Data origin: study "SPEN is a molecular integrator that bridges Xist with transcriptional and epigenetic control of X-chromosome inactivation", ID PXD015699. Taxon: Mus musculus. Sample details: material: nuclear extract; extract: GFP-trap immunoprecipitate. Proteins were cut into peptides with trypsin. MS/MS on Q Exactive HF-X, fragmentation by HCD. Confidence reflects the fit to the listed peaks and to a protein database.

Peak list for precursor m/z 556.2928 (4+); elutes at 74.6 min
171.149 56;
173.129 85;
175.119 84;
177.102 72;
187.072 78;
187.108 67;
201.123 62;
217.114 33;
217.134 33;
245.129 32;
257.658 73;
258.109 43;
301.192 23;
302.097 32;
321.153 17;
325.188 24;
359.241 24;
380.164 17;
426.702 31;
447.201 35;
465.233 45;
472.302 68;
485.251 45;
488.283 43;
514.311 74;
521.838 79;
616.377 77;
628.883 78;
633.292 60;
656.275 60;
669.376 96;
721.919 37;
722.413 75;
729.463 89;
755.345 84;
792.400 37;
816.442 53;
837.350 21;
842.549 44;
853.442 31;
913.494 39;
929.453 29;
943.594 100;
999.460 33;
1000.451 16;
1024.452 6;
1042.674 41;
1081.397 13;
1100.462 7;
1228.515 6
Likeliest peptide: GFKASGCEGEDVVTLLKEAIR
Confidence: near certain
Modifications: none; Formula: C96H160N26O32S; Bond coverage: 11 of 20; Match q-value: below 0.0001; Protein match: Hexokinase-2 (Hk2, O08528); Stretches of unproven order: G1-E8, D11-V12, A19-I20
Fragment ions: {"175.12": "y1", "177.10": "a2", "302.10": "GED internal", "359.24": "y3", "472.30": "y8(2+)", "488.28": "y4", "521.84": "y9(2+)", "616.38": "y5", "628.88": "y11(2+)", "721.92": "y13(2+)", "729.46": "y6", "837.35": "b9", "842.55": "y7", "943.59": "y8", "1042.67": "y9"}